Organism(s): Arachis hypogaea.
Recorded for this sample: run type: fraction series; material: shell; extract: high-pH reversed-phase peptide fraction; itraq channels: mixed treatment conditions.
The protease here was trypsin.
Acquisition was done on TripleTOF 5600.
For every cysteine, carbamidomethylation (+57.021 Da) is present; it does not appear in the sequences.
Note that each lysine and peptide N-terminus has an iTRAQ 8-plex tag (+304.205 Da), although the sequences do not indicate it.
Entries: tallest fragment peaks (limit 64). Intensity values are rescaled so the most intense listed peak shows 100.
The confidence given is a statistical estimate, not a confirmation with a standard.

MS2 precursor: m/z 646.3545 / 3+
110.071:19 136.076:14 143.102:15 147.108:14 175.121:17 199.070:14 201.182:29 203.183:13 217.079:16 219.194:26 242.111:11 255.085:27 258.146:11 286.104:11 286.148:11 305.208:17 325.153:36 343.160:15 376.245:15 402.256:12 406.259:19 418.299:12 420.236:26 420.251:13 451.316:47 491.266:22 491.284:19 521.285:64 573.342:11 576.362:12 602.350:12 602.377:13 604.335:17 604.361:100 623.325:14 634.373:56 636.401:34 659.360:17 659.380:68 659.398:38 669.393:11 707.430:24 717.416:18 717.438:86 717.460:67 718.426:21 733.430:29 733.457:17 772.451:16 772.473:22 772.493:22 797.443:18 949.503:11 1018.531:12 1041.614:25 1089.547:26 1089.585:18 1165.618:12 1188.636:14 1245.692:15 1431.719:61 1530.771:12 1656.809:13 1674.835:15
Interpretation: TDLVSESEIGSLVQR, confident, 99%
Modified residues: only the fixed ones; Theoretical neutral mass: 1936.0420 Da; Mass error: -0.2 ppm; Protein match: CobW C-terminal domain-containing protein (Ahy_A09g041804, A0A445BDU1); Protein positions: 266-280; Neutral mass: 1936.042 Da; Order not fixed by the main ion series: S5-E6, S7-E8, S11-Q14
Marked peaks:
  175.121 y1
  602.350 y5
  659.380 y6
  772.473 y7
  406.259 b1
  521.285 b2
  634.373 b3
  733.430 b4
  949.503 b6
  286.148 y2-NH3
  1018.531 b7-H2O
  258.146 int IGS